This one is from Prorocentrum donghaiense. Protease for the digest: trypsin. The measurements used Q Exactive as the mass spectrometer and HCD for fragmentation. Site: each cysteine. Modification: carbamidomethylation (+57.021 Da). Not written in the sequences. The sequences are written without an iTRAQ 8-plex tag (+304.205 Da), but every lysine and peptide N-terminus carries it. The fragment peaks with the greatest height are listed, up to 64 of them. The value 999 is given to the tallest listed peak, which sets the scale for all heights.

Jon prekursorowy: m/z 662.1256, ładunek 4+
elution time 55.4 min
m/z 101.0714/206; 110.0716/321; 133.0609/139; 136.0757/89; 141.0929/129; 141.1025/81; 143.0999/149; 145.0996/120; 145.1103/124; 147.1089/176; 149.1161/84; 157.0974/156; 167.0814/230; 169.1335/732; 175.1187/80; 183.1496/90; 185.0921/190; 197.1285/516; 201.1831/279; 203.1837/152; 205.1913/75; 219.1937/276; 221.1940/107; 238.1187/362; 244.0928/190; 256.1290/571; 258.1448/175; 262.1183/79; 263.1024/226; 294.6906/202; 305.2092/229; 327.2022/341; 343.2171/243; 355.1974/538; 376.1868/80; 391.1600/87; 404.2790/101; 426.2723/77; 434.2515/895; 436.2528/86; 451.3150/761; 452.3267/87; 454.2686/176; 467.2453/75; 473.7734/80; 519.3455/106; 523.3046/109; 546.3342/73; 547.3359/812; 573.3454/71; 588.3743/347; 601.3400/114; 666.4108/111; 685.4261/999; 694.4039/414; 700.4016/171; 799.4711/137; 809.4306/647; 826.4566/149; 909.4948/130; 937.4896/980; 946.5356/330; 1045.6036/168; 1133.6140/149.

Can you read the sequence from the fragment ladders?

The 4+ precursor ion, m/z 662.1256, has neutral mass 2644.473 Da.

From a start of water plus a proton (19.018), the y ions read from the C-terminal end:
y1 451.3150: +432.2972 = K(+304.21)
y2 588.3743: +137.0593 = H
y3 685.4261: +97.0518 = P
y4 799.4711: +114.0450 = N
y5 946.5356: +147.0645 = F
y6 1045.6036: +99.0680 = V
From the final y ion to the whole peptide (MH+): 1599.88 = residues left unassigned

We read the b series from the N-terminus, starting from a proton (1.007):
b1 434.2515: +433.2442 = E with the terminal +304.21
b2 547.3359: +113.0844 = L/I
b3 694.4039: +147.0680 = F
b4 809.4306: +115.0267 = D
b5 937.4896: +128.0590 = Q
b7 1133.6140: +196.1244 = a mass that would fit P + V

From b 1133.6140, y 1045.6036 and the neutral mass: 467.27 = residues left unassigned

So far the sequence reads ELFDQ[196.1244][467.27]VFNPHK, with masses in place of the unread parts. Leu and Ile weigh the same, so both are written L.

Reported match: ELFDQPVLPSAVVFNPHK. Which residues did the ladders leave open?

The gap of 196.1244 is PV, calculated 196.121.
The gap of 467.27 is LPSAV, calculated 467.274.
Calculated mass 2644.484 Da; observed 2644.473 Da.

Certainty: 0.99
Fragment ions:
* 451.3150 = y1 +K
* 588.3743 = y2 +H
* 294.6906 = y2++
* 685.4261 = y3 +P
* 343.2171 = y3++
* 799.4711 = y4 +N
* 946.5356 = y5 +F
* 473.7734 = y5++
* 1045.6036 = y6 +V
* 523.3046 = y6++
* 700.4016 = y10++
* 434.2515 = b1 +E
* 547.3359 = b2 +L
* 694.4039 = b3 +F
* 809.4306 = b4 +D
* 937.4896 = b5 +Q
* 1133.6140 = b7 +PV
* 519.3455 = a2
* 666.4108 = a3
* 909.4948 = a5
* 157.0974 = int. PS-CO
* 167.0814 = int. PS-H2O
* 169.1335 = int. PV-CO
* 185.0921 = int. PS
* 197.1285 = int. PV
* 238.1187 = int. PSA-H2O
* 244.0928 = int. DQ
* 256.1290 = int. PSA
* 258.1448 = int. SAV
* 262.1183 = int. FN
* 263.1024 = int. FD
* 355.1974 = int. PSAV
* 376.1868 = int. LFD
* 391.1600 = int. FDQ
* 101.0714 = immonium Q
* 110.0716 = immonium H
* 305.2092 = whole tag